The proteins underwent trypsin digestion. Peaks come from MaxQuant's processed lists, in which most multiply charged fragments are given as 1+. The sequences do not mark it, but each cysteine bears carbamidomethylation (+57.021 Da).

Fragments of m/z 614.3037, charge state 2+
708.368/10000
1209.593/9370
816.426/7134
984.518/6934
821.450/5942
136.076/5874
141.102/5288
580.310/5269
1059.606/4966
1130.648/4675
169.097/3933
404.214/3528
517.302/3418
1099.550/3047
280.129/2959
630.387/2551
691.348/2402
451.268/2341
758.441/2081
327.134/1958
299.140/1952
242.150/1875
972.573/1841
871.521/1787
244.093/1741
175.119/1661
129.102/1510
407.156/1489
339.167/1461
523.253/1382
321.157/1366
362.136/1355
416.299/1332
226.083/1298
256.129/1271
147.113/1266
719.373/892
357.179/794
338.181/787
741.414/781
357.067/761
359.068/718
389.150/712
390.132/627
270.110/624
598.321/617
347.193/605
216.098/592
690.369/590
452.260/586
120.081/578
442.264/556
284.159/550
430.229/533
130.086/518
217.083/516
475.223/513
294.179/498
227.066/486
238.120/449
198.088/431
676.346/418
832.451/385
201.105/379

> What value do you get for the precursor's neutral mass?
Multiplying (m/z − 1.00728) by 2 gives a neutral mass of 1226.593 Da.

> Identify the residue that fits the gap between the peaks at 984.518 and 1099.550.
The two peaks differ by 115.032; this matches aspartate (D), residue mass 115.027.

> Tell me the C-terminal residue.
Arginine, written R.

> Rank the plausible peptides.
QDYLQELYR
Certainty: very strong, 99%

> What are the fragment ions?
y5+ (708.368), y7+ (984.518), y6+ (821.450), imm Y (136.076), y4+ (580.310), y8+ (1099.550), y5-NH3+ (691.348), y3+ (451.268), b2+ (244.093), y1+ (175.119), b3+ (407.156), y2-NH3+ (321.157), b2-H2O+ (226.083), y2+ (338.181), b3-H2O+ (389.150), b3-NH3+ (390.132), a2+ (216.098), b2-NH3+ (227.066)

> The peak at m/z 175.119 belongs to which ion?
m/z 175.119 = y1+; the last residue (R), charge 1+.

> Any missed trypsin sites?
There are none.